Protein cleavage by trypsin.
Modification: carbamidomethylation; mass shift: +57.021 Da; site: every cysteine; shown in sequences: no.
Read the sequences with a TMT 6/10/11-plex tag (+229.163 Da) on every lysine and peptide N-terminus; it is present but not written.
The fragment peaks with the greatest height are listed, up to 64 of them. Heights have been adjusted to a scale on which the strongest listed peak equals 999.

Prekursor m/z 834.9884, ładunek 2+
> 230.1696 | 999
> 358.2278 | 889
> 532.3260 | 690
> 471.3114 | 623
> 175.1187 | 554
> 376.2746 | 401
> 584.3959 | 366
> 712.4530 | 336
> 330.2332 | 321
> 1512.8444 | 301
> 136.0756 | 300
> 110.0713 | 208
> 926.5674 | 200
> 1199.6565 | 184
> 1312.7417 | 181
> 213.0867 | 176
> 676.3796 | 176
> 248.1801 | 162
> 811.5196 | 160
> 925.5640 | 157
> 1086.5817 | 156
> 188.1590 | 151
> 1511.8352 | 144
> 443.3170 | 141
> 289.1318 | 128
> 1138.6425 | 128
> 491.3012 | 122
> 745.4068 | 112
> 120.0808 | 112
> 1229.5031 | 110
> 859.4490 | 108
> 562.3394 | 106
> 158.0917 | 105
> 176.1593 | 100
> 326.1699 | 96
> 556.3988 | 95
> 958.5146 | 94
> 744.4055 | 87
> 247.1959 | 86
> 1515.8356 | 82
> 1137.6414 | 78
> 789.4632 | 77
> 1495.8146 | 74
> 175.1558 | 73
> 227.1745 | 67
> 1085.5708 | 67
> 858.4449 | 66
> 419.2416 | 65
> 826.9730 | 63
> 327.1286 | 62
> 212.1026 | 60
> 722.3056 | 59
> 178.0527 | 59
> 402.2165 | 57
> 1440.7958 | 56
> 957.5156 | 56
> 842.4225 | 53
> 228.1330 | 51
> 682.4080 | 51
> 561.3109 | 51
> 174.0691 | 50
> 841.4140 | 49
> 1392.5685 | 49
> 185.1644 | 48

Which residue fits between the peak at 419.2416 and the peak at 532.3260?
The separation is 113.0844, consistent with leucine or isoleucine (L/I) at residue mass 113.0841.

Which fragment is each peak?
175.1187 → y1
419.2416 → y3
532.3260 → y4
744.4055 → y6
858.4449 → y7
957.5156 → y8
1085.5708 → y9
358.2278 → b1
471.3114 → b2
584.3959 → b3
712.4530 → b4
811.5196 → b5
925.5640 → b6
1137.6414 → b8
158.0917 → y1-NH3
289.1318 → y2-NH3
402.2165 → y3-NH3
841.4140 → y7-NH3
330.2332 → a1
443.3170 → a2
556.3988 → a3
212.1026 → int(NP)
213.0867 → int(PD)
227.1745 → int(LI)
228.1330 → int(QV)
326.1699 → int(PDI)
327.1286 → int(NPD)
230.1696 → cleaved tag
842.4225 → y7-NH3 13C

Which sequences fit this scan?
- QLIQVNPDILMR (confident)

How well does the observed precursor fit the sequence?
Error in ppm: +1.6 (calculated m/z 834.9871).

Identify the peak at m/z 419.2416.
m/z 419.2416, ion y3, the last 3 residues (LMR), charge 1+.